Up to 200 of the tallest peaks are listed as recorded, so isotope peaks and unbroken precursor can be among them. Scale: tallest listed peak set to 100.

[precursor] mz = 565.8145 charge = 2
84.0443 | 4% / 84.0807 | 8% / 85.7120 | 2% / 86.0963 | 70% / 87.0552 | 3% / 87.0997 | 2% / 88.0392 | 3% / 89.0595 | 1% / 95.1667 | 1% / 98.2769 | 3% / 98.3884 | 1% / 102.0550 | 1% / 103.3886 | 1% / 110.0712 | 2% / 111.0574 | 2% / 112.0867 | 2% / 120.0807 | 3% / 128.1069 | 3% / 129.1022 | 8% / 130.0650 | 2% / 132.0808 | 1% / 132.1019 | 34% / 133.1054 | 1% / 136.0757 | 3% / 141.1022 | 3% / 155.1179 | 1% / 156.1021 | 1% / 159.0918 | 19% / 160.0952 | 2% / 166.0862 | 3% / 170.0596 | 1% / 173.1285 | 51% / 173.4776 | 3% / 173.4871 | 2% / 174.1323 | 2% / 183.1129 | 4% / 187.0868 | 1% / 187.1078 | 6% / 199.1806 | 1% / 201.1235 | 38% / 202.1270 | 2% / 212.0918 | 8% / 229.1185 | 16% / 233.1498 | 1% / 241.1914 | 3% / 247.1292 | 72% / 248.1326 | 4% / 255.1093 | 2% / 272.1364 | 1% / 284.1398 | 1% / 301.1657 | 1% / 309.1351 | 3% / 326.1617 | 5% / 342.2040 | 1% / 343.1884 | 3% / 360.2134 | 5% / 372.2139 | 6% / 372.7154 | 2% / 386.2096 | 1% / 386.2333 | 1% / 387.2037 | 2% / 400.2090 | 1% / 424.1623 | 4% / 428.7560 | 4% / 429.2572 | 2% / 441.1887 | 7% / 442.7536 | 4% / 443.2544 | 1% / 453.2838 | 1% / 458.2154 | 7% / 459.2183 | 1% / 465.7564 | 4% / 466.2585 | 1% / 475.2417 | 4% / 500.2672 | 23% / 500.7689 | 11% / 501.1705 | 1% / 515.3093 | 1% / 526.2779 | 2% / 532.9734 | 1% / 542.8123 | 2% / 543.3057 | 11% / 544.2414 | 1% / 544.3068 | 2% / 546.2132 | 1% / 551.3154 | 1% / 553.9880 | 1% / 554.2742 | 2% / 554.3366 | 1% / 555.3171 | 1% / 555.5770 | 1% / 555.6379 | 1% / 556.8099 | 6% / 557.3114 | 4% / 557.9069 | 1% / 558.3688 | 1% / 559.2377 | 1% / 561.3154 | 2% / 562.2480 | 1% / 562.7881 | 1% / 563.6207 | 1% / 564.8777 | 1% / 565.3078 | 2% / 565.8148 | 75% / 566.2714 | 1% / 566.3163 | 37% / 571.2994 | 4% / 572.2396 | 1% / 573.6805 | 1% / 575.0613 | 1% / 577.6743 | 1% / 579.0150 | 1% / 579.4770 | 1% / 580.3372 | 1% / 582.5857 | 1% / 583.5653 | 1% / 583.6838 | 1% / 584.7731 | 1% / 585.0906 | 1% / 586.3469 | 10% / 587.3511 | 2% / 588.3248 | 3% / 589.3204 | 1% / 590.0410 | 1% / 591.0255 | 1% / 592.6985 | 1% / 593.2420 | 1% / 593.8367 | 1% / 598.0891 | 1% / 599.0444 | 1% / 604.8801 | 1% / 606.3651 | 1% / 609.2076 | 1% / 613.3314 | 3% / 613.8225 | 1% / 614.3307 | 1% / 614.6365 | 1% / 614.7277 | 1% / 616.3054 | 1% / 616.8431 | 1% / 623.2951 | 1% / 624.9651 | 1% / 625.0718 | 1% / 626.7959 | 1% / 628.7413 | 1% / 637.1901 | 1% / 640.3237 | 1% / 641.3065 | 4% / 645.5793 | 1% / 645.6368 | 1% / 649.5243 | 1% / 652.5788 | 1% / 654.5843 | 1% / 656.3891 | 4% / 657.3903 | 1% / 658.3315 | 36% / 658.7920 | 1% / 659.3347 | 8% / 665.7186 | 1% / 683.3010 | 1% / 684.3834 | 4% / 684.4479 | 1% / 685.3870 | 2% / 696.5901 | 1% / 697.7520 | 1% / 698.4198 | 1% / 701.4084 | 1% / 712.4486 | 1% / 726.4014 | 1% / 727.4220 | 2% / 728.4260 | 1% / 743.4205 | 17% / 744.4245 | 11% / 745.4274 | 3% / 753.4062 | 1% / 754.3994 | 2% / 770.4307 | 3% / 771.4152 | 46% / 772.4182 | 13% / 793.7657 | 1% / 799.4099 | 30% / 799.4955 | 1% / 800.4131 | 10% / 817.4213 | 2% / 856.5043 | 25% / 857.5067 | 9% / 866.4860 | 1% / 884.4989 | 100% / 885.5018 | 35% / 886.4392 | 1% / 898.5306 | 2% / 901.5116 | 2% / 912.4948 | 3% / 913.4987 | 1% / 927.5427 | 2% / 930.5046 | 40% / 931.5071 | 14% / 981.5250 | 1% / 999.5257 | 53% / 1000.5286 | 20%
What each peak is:
132.1019 → y1+ +L
247.1292 → y2+ +D
360.2134 → y3+ +I
588.3248 → y5+ +DL
930.5046 → y7+ +WR
465.7564 → y7++
201.1235 → b2+ +SL
387.2037 → b3+ +W
543.3057 → b4+ +R
658.3315 → b5+ +D
771.4152 → b6+ +L
386.2096 → b6++
884.4989 → b7+ +I
442.7536 → b7++
999.5257 → b8+ +D
500.2672 → b8++
229.1185 → y2-H2O+
342.2040 → y3-H2O+
912.4948 → y7-H2O+
183.1129 → b2-H2O+
526.2779 → b4-NH3+
640.3237 → b5-H2O+
641.3065 → b5-NH3+
753.4062 → b6-H2O+
866.4860 → b7-H2O+
981.5250 → b8-H2O+
173.1285 → a2+
515.3093 → a4+
743.4205 → a6+
856.5043 → a7+
556.8099 → prec-H2O++
565.8148 → prec++
272.1364 → RD internal
343.1884 → WR internal
458.2154 → WRD internal
571.2994 → LWRD internal
86.0963 → Imm-L/I
88.0392 → Imm-D
112.0867 → Imm-R-NH3
159.0918 → Imm-W
87.0997 → Imm-L/I M+1
133.1054 → y1+ M+1
160.0952 → Imm-W M+1
174.1323 → a2+ M+1
202.1270 → b2+ M+1
248.1326 → y2+ M+1
443.2544 → b7++ M+1
459.2183 → WRD internal M+1
466.2585 → y7++ M+1
500.7689 → b8++ M+1
544.3068 → b4+ M+1
557.3114 → prec-H2O++ M+1
566.3163 → prec++ M+1
659.3347 → b5+ M+1
744.4245 → a6+ M+1
745.4274 → a6+ M+2
772.4182 → b6+ M+1
857.5067 → a7+ M+1
885.5018 → b7+ M+1
913.4987 → y7-H2O+ M+1
931.5071 → y7+ M+1
1000.5286 → b8+ M+1
Putative IDs: {"SLWRDLIDL": "99%"}
PTMs: none

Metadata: The sample originates from Homo sapiens. Experimental condition: run type: fraction series; strain: SK-N-MC expressing HLA-A*02:01; material: cells; health: Ewing sarcoma; treatment: interferon gamma; dose: 100 IU/mL; time: 24 h; extract: HLA class I peptides (bb7.2 immunoprecipitation); fraction: 9. Was there a digestion step? No, the peptides were measured without protease treatment. The spectra come from Orbitrap Fusion, and fragmentation was by HCD.